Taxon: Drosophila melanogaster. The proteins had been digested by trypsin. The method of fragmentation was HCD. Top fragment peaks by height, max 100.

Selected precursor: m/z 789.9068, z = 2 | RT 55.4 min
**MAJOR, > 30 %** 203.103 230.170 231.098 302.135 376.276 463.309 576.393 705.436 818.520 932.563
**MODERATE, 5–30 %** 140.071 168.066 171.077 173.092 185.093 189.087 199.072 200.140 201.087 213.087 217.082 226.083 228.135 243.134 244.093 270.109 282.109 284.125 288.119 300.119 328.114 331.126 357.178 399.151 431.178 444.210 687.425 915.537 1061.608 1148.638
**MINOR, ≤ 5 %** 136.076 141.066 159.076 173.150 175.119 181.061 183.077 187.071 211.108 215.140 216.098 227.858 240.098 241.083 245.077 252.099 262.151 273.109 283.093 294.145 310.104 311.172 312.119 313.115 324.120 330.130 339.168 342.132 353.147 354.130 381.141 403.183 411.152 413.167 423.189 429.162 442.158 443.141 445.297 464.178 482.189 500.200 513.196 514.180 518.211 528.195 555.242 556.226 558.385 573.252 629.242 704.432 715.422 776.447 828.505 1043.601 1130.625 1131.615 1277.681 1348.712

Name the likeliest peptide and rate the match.
TEAESENLELSK[+229.1629] (prob. 0.99)

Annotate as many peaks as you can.
173.092: int(EA-CO)
183.077: int(EA-H2O)
189.087: int(ES-CO)
199.072: int(ES-H2O)
200.140: int(NL-CO)
201.087: int(EA)
203.103: a2
213.087: b2-H2O
215.140: int(LE-CO)
216.098: int(EN-CO)
217.082: int(ES)
226.083: int(EN-H2O)
228.135: int(NL)
230.170: tag ion
231.098: b2
243.134: int(LE)
244.093: int(EN)
270.109: int(AES-H2O)
284.125: b3-H2O
288.119: int(AES)
302.135: b3
312.119: int(EAE-H2O)
313.115: int(SEN-H2O)
330.130: int(EAE)
331.126: int(SEN)
339.168: int(ENL-H2O)
357.178: int(ENL)
376.276: y1
403.183: a4
413.167: b4-H2O
431.178: b4
444.210: int(SENL)
445.297: y2-H2O
463.309: y2
500.200: b5-H2O
518.211: b5
558.385: y3-H2O
576.393: y3
629.242: b6-H2O
687.425: y4-H2O
705.436: y4
818.520: y5
915.537: y6-NH3
932.563: y6
1043.601: y7-H2O
1061.608: y7
1130.625: y8-H2O
1131.615: y8-NH3
1148.638: y8
1277.681: y9
1348.712: y10

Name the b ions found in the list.
b2, b3, b4 and b5.

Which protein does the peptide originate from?
GH05406p (mRpS30, Q9VXP3), residues 265 to 276.

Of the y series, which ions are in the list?
y1, y2, y3, y4, y5, y6, y7, y8, y9 and y10.

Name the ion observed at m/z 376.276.
At m/z 376.276 the ion is y1, which denotes the last residue (K), charge 1+.